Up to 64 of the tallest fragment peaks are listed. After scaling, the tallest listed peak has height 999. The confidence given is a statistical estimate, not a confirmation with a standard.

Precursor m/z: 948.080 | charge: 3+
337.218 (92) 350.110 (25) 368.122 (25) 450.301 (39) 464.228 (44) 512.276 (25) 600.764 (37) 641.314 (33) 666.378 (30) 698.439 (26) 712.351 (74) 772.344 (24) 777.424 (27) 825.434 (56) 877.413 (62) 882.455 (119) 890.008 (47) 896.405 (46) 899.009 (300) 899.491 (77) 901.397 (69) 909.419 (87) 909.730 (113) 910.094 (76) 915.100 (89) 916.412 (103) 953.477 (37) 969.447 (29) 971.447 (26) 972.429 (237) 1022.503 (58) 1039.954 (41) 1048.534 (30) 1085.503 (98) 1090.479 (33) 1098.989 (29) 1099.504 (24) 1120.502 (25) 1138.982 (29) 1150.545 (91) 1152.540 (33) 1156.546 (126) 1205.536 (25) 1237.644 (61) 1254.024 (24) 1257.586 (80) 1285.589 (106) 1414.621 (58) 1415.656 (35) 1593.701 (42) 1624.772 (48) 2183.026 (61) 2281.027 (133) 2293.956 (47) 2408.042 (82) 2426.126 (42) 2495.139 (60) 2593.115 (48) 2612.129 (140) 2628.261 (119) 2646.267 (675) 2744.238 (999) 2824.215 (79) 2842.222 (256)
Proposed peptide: K(+4.03)SEDSLLR(+6.02)NS(+79.97)DEEES(+79.97)ASESELWK(+4.03) (85%); K(+4.03)SEDS(+79.97)LLR(+6.02)NSDEEES(+79.97)ASESELWK(+4.03) (15%)
Mods: a SILAC label on K1, a heavy SILAC label on R8, phosphorylation on S10, phosphorylation on S15 and a SILAC label on K23
Share of listed intensity explained: 22%
Cleavages seen: 9 of 22
Annotation, assuming the first:
337.218  y2
450.301  y3
666.378  y5
882.455  y7
953.477  y8
1120.502  y9
464.228  b4
777.424  b7
1593.701  b13
1022.503  y9-H3PO4
2281.027  y19-H3PO4
2612.129  y22-H3PO4
1237.644  b11-H3PO4
1624.772  b14-H3PO4
1039.954  b18-H3PO4^2
2408.042  b21-H3PO4
2842.222  precursor

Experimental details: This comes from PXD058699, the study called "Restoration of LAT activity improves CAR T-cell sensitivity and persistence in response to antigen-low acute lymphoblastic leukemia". The analysed material came from Homo sapiens. Digestion enzyme: trypsin. For these measurements the instrument was Q Exactive HF-X. Multiply charged fragments may be listed at their singly charged m/z, since the data were charge-deconvoluted.